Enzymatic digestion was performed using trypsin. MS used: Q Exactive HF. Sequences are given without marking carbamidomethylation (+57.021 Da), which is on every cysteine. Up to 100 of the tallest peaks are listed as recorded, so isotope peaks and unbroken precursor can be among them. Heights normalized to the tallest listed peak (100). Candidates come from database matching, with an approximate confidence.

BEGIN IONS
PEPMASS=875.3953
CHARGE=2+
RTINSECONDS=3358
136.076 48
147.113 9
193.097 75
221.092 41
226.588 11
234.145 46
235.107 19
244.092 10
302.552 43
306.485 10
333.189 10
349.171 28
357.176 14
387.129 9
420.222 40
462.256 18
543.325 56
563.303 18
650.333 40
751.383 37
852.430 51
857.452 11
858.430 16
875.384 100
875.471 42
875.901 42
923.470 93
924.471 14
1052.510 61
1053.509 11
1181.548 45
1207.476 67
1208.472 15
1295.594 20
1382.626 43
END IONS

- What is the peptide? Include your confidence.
  GYFSNEEATTSTLDSK, 0.99

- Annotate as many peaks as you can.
  147.113	y1
234.145	y2
349.171	y3
462.256	y4
563.303	y5
650.333	y6
751.383	y7
852.430	y8
923.470	y9
1052.510	y10
1181.548	y11
1295.594	y12
1382.626	y13
221.092	b2
193.097	a2
235.107	internal-FS
244.092	internal-NE
136.076	immonium Y
924.471	y9 isotope
1053.509	y10 isotope

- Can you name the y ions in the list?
  y1, y2, y3, y4, y5, y6, y7, y8, y9, y10, y11, y12 and y13.

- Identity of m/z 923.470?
  m/z 923.470 is due to y9, that is, the last 9 residues (ATTSTLDSK), charge 1+.

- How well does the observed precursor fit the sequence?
  Calculation gives m/z 875.3943, hence an error of +1.1 ppm.

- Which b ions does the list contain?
  b2.